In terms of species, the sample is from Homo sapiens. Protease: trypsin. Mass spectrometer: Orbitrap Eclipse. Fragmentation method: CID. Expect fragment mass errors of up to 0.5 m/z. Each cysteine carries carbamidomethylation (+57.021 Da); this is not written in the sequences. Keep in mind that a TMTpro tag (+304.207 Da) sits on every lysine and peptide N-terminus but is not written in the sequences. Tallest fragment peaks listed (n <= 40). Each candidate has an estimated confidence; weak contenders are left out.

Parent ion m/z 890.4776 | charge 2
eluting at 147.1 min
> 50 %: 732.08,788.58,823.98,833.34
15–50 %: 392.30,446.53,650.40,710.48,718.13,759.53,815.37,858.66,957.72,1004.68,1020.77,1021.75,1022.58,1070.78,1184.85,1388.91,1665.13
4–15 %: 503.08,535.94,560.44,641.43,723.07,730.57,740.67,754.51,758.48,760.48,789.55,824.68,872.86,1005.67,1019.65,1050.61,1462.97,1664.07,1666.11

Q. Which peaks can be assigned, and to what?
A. {"710.48": "y6", "1050.61": "y9", "1388.91": "y13", "392.30": "b1", "560.44": "b3", "730.57": "b5", "858.66": "b6", "957.72": "b7", "1070.78": "b8", "1184.85": "b9", "1462.97": "b11"}

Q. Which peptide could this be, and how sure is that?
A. SPAGLQVLNDYLAD
P(correct): 99%